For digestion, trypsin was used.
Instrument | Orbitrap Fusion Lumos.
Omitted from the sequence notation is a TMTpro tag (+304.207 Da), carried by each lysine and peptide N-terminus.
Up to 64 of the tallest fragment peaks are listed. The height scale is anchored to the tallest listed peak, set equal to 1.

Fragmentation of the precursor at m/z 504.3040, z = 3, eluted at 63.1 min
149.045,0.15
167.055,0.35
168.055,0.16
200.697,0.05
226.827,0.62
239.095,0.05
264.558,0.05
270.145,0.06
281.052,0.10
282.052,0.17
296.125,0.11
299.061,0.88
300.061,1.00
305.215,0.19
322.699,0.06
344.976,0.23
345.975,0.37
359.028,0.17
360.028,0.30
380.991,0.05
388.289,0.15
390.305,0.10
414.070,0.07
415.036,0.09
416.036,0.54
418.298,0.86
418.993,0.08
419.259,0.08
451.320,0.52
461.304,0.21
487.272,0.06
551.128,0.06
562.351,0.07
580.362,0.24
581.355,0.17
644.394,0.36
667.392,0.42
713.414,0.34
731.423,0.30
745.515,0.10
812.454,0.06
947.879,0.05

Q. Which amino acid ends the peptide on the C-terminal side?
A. Lysine, written K.

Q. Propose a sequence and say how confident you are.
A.
1) LPESLSEK: very strong

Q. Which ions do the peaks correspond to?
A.
418.298,b1
451.320,y1
667.392,y3
644.394,b3
713.414,b4-H2O
731.423,b4
580.362,y2
305.215,whole tag
390.305,a1
562.351,y2-H2O

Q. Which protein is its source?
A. Glycosyltransferase (Bd0713, Q6MPX5), residues 335 to 342.

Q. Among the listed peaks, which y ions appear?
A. y1, y2 and y3.